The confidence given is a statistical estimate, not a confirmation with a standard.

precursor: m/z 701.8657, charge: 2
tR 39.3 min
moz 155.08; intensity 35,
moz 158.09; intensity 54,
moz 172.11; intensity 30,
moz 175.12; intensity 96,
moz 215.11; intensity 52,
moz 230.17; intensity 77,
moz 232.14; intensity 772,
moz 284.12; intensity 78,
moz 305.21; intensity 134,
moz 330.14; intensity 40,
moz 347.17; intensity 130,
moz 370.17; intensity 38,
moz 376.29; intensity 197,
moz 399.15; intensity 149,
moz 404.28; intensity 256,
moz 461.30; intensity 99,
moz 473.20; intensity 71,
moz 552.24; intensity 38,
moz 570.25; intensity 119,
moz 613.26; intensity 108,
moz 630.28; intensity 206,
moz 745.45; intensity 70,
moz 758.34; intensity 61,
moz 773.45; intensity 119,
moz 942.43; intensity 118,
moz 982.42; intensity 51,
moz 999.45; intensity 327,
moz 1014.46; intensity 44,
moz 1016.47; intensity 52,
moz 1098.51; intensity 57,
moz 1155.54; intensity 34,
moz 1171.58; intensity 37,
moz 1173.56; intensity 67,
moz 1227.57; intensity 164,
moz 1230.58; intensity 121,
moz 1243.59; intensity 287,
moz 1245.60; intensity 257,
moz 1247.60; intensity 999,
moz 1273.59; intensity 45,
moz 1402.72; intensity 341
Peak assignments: 175.12 = y1 +R; 232.14 = y2 +G; 347.17 = y3 +D; 630.28 = y6 +PGE; 758.34 = y8 +GA; 942.43 = y10 +PS; 999.45 = y11 +G; 404.28 = b1 +[+304.2071]-V; 461.30 = b2 +G; 773.45 = b6; 1171.58 = b10; 158.09 = y1-NH3; 215.11 = y2-NH3; 330.14 = y3-NH3; 613.26 = y6-NH3; 982.42 = y11-NH3; 376.29 = a1; 745.45 = a6; 1402.72 = parent; 155.08 = int(GP); 284.12 = int(PGE); 399.15 = int(PGED); 305.21 = tag ion
Interpretation: [+304.2071]-VGPSGAPGEDGR (prob. 0.99)
Mods: a TMTpro tag on the N-terminus | Elemental formula: C52[13C]7H96N16[15N]2O21 | Precursor mass error: -0.3 ppm | Explained intensity: 59% | Backbone bonds with an ion: 7 of 11 | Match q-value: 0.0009 | Protein match: Collagen alpha-1(II) chain (Col2a1, P28481) | Residues: 575-586 | Taxon: Mus musculus | Observed mass: 1401.717 Da

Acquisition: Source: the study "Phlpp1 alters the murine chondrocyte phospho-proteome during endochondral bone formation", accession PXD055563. Taxonomy: Mus musculus. Recorded for this sample: material: chondrocytes; extract: total protein (unenriched); fraction: 05. Digested with trypsin. Note that the instrument was Orbitrap Fusion Lumos.